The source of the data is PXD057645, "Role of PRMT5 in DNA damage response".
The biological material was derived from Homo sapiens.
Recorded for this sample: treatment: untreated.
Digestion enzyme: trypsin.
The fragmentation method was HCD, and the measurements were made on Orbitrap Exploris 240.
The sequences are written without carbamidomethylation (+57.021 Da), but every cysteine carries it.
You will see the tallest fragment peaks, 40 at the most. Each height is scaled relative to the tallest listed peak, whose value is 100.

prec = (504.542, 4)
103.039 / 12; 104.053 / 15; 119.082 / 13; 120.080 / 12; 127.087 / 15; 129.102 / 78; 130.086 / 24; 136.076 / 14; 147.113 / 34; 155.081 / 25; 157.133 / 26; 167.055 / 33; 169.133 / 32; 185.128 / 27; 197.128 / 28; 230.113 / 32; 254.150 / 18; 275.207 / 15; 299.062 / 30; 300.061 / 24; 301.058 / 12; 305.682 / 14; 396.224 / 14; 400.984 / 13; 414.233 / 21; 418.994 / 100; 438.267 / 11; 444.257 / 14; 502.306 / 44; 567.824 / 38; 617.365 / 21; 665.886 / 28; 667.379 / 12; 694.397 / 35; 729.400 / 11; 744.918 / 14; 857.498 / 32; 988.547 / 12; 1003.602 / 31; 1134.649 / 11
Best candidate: LATQLTGPVMPVRNVYKK
Confidence: 0.99
Mods: none
Calculated mass: 2014.1398 Da
Matched intensity: 69%
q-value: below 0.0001
Source protein: Large ribosomal subunit protein eL13 (RPL13, P26373)
Organism: Homo sapiens
Neutral mass: 2014.139 Da
Order taken from the database: L1-A2, T3-Q4, P11-V15
What each peak is: y1 +K = 147.113, y2 +K = 275.207, y3 +Y = 438.267, y8 = 1003.602, y8(2+) = 502.306, y9 +M = 1134.649, y9(2+) = 567.824, y10(2+) +V = 617.365, y11(2+) +P = 665.886, y11(3+) = 444.257, y12(2+) +G = 694.397, y13(2+) +T = 744.918, b2 +LA = 185.128, b4 +TQ = 414.233, y1-H2O = 129.102, y1-NH3 = 130.086, b4-H2O = 396.224, b7-H2O = 667.379, a2 = 157.133, int. GP-CO = 127.087, int. GP = 155.081, int. PV-CO = 169.133, int. PV = 197.128, int. TQ = 230.113, int. GPV = 254.150, int. PVRNVY = 729.400, imm(M) = 104.053, imm(Y) = 136.076